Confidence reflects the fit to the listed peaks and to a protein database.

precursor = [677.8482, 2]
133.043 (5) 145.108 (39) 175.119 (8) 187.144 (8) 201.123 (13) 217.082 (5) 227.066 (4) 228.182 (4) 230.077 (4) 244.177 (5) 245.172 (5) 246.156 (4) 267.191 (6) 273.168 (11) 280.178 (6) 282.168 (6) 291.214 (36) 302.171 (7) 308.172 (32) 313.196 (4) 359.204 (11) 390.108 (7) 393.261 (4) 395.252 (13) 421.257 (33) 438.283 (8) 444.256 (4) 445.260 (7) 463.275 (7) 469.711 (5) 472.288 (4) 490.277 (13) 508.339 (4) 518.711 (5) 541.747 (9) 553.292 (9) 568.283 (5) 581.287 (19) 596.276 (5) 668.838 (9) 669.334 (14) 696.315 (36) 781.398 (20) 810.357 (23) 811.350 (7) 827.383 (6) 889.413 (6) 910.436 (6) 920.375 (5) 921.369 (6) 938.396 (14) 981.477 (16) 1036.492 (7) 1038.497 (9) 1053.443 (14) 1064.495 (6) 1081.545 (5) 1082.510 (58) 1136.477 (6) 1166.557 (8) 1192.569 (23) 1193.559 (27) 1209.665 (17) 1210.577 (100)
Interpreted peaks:
291.214: y1
438.283: y2
910.436: y6
981.477: y7
1082.510: y8
273.168: b1
445.260: b3
596.276: b4
421.257: y2-NH3
245.172: a1
568.283: a4
668.838: p-H2O^2
669.334: p-NH3^2
145.108: tag ion
Candidates:
- [iTRAQ4plex]-QTAEYSAFK[iTRAQ4plex] with a sodium ion in place of a proton (+21.982 Da); the site is not settled (confidence 90%)
Protein match: Outer dense fiber protein 2 (Odf2, A3KGV1)
Residues: 497-505
Species: Mus musculus
Neutral mass: 1353.682 Da

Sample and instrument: This sample is of Mus musculus origin. Recorded for this sample: material: sperm; itraq mix: Cmtm4 knockout and wild type. Proteolytic enzyme: trypsin. Acquired on Q Exactive.